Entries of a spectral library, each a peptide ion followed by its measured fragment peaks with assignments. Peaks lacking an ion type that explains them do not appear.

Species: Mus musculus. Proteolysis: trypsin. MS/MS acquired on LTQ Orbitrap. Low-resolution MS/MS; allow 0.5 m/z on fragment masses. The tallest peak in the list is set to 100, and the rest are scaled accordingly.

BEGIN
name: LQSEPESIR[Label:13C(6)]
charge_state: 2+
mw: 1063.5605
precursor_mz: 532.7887
m/z 225.21 I 6 b2-NH3
m/z 242.05 I 15 b2
m/z 329.25 I 4 b3
m/z 381.20 I 3 y3
m/z 440.19 I 7 b4-H2O
m/z 458.10 I 6 b4
m/z 467.28 I 7 y8-H2O 2+
m/z 476.19 I 3 y8 2+
m/z 523.72 I 87 precursor-H2O 2+
m/z 607.29 I 28 y5
m/z 608.44 I 3 y5 iso1
m/z 736.49 I 7 y6
m/z 805.39 I 4 y7-H2O
m/z 823.30 I 100 y7
m/z 824.35 I 10 y7 iso1
END
Probability: 99%

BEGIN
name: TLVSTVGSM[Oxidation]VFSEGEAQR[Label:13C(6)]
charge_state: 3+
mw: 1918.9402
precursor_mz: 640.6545
m/z 187.22 I 9 a2
m/z 380.25 I 10 y3
m/z 566.28 I 33 y5
m/z 569.70 I 10 b11 2+
m/z 660.17 I 32 y12 2+
m/z 677.95 I 12 b13 2+
m/z 709.92 I 13 y13 2+
m/z 760.27 I 16 y14 2+
m/z 782.30 I 21 y7
m/z 806.50 I 16 b16 2+
m/z 853.20 I 100 y16 2+
END
Probability: 99%

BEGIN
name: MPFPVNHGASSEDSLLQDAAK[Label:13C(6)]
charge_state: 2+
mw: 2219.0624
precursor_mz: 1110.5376
m/z 521.14 I 2 y5-NH3
m/z 538.24 I 2 y5
m/z 651.31 I 2 y6
m/z 767.91 I 3 y15 2+
m/z 823.27 I 8 b7
m/z 851.52 I 18 y8
m/z 852.50 I 3 y8 iso1
m/z 914.29 I 13 y18-H2O 2+ or y18-NH3 2+
m/z 923.07 I 100 y18 2+
m/z 934.30 I 2 b9-NH3
m/z 951.33 I 3 b9
m/z 966.47 I 3 y9
m/z 996.34 I 19 y19 2+
m/z 1182.57 I 4 y11
m/z 1254.44 I 2 b12
m/z 1269.50 I 6 y12
m/z 1270.60 I 2 y12 iso1
m/z 1369.43 I 10 b13
m/z 1370.49 I 6 b13 iso1
m/z 1397.75 I 12 y14
m/z 1398.77 I 4 y14 iso1
m/z 1534.66 I 6 y15
m/z 1535.61 I 5 y15 iso1
m/z 1551.72 I 3 b15-H2O
m/z 1569.53 I 2 b15
m/z 1648.68 I 2 y16
m/z 1649.64 I 2 y16 iso1
m/z 1682.50 I 4 b16
m/z 1683.69 I 4 b16 iso1
m/z 1844.81 I 3 y18
m/z 1845.96 I 2 y18 iso1
m/z 1908.84 I 2 b18-NH3
m/z 1925.69 I 4 b18
m/z 1926.72 I 6 b18 iso1
END
Probability: 99%